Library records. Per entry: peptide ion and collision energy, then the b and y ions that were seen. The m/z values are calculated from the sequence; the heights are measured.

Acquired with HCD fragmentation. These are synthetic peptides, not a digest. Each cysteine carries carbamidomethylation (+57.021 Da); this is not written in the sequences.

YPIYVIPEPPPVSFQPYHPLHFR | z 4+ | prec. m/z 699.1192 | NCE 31
175.119 -- 77 y1
261.123 -- 52 b2
374.207 -- 239 b3
403.725 -- 79 y6²⁺
533.783 -- 75 y8²⁺
542.284 -- 183 y13³⁺
574.635 -- 851 y14³⁺
606.986 -- 521 y15³⁺
636.339 -- 249 b5
669.383 -- 588 y5
671.346 -- 82 y10²⁺
714.862 -- 221 y11²⁺
749.423 -- 634 b6
764.396 -- 289 y12²⁺
806.442 -- 236 y6
812.923 -- 876 y13²⁺
861.449 -- 999 y14²⁺
909.976 -- 390 y15²⁺
975.519 -- 622 b8
1066.558 -- 382 y8

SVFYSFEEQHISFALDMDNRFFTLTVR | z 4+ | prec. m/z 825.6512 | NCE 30
175.119 -- 293 y1
187.108 -- 869 b2
334.176 -- 294 b3
577.327 -- 678 y9²⁺
634.841 -- 63 y10²⁺
700.361 -- 779 y11²⁺
728.374 -- 127 y18³⁺
757.875 -- 87 y12²⁺
814.074 -- 59 y20³⁺
814.417 -- 273 y13²⁺
849.935 -- 223 y14²⁺
857.088 -- 107 y21³⁺
906.111 -- 171 y22³⁺
923.469 -- 198 y15²⁺
935.122 -- 667 y23³⁺
966.985 -- 999 y16²⁺
989.476 -- 392 y24³⁺
1023.527 -- 630 y17²⁺
1038.499 -- 323 y25³⁺
1092.057 -- 479 y18²⁺
1153.648 -- 80 y9
1156.086 -- 165 y19²⁺
1220.608 -- 138 y20²⁺
1285.129 -- 95 y21²⁺
1402.179 -- 74 y23²⁺

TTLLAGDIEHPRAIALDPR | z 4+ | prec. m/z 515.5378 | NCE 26
203.103 -- 153 b2
272.172 -- 999 y2
316.187 -- 34 b3
382.556 -- 2 y10³⁺
429.271 -- 13 b4
463.265 -- 7 y12³⁺
500.283 -- 40 y4
501.607 -- 2 y13³⁺
504.801 -- 23 y9²⁺
520.615 -- 17 y14³⁺
520.623 -- 17 b15³⁺
544.294 -- 58 y15³⁺
571.320 -- 7 y5
573.331 -- 21 y10²⁺
581.988 -- 64 y16³⁺
596.660 -- 5 b17³⁺
619.683 -- 58 y17³⁺
637.852 -- 23 y11²⁺
653.365 -- 5 y18³⁺
672.356 -- 3 b7
684.404 -- 2 y6
694.394 -- 18 y12²⁺
751.907 -- 9 y13²⁺
780.418 -- 68 y14²⁺
780.431 -- 68 b15²⁺
815.937 -- 140 y15²⁺
872.479 -- 18 y16²⁺

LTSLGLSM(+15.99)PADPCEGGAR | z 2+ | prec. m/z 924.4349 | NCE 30
175.119 -- 46 y1
215.139 -- 60 b2
302.171 -- 25 b3
360.199 -- 106 y4
472.277 -- 72 b5
489.242 -- 21 y5
515.225 -- 51 y10²⁺
585.361 -- 51 b6
588.742 -- 26 y11²⁺
649.272 -- 26 y6
717.311 -- 23 y14²⁺
746.325 -- 999 y7
817.369 -- 49 y16²⁺
819.428 -- 45 b8
861.352 -- 104 y8
932.389 -- 34 y9
1029.442 -- 852 y10
1176.477 -- 136 y11
1263.509 -- 240 y12
1376.593 -- 49 y13
1433.615 -- 81 y14
1633.731 -- 29 y16

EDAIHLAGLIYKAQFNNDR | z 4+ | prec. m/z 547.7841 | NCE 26
175.119 -- 53 y1
245.077 -- 21 b2
259.620 -- 3 y4²⁺
290.146 -- 20 y2
333.154 -- 21 y5²⁺
340.174 -- 5 b6²⁺
385.856 -- 15 y9³⁺
404.189 -- 87 y3
423.551 -- 101 y10³⁺
461.246 -- 13 y11³⁺
496.749 -- 213 y8²⁺
508.612 -- 11 b14³⁺
518.232 -- 103 y4
541.626 -- 79 y14³⁺
566.257 -- 20 b5
578.281 -- 999 y9²⁺
587.313 -- 137 y15³⁺
625.008 -- 38 y16³⁺
634.823 -- 662 y10²⁺
648.687 -- 120 y17³⁺
665.300 -- 101 y5
679.341 -- 17 b6
687.029 -- 90 y18³⁺
691.365 -- 54 y11²⁺
698.385 -- 13 b13²⁺
719.875 -- 315 y12²⁺
755.394 -- 94 y13²⁺
762.414 -- 12 b14²⁺
793.359 -- 67 y6
807.400 -- 22 b8
811.936 -- 52 y14²⁺
864.396 -- 199 y7
880.466 -- 13 y15²⁺
920.484 -- 23 b9
992.491 -- 33 y8
1155.554 -- 13 y9